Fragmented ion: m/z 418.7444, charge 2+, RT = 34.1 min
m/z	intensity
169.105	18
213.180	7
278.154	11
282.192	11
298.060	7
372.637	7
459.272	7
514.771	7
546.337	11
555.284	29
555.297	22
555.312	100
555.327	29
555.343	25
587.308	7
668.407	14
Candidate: APIPWPR 0.90
Modified residues: none; Share of listed intensity explained: 18%; Observed mass: 835.474 Da; Residues the ladder does not order: A1-P2, P4-R7
Ions assigned: y4++ 278.15, b3 282.19, y4 555.30, y5 668.41

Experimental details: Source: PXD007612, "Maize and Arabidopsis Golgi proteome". The study covers Arabidopsis thaliana and Zea mays. Sucrose-gradient flotation centrifugation of membranes, optional free-flow electrophoresis fractionation, acetone precipitation, overnight trypsin digestion; nanoLC on C18 ChromXP trap and analytical columns (120 min) coupled to a TripleTOF 5600 plus. Digestion was done with trypsin. Measured on TripleTOF 5600.